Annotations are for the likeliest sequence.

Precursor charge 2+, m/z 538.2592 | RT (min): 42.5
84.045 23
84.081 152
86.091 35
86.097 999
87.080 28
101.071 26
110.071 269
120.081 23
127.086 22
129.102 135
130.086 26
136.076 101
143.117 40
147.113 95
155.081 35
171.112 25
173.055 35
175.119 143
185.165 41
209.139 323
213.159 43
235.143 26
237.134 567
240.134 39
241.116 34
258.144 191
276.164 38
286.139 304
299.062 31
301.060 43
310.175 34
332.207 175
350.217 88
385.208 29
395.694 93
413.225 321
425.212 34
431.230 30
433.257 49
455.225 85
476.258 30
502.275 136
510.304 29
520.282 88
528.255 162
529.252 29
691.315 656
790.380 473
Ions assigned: y1 +R = 175.119; y2 +T = 276.164; y3 +H = 413.225; y4 +D = 528.255; y5 +Y = 691.315; y6 +V = 790.380; y6++ = 395.694; b2 +N[Deamidated]G = 173.055; b3 +I = 286.139; b4 +V = 385.208; a3 = 258.144; prec-H2O++ = 529.252; internal GI-CO = 143.117; internal GI = 171.112; internal IV-CO = 185.165; internal IV = 213.159; Imm-L/I = 86.097; Imm-H = 110.071; Imm-Y = 136.076
ID: N[Deamidated]GIVYDHTR (confident, 98%)
PTMs: deamidation on N1 | Molecular formula: C46H70N14O16 | Calculated mass: 1074.5094 Da | Precursor error: -5.2 ppm | Matched intensity: 62% | Bonds covered: 7 of 8 | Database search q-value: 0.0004 | Organism: Saccharomyces cerevisiae

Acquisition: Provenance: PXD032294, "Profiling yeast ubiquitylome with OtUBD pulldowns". The analysed material came from Saccharomyces cerevisiae. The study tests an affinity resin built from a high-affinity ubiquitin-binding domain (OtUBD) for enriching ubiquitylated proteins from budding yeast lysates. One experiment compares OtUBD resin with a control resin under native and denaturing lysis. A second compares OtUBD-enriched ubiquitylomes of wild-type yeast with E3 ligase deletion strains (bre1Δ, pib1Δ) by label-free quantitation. Sample conditions: material: whole cell lysate, affinity pulldown eluate; medium: YPD; time: mid-exponential phase. enzyme=trypsin. Instrument used: Q Exactive.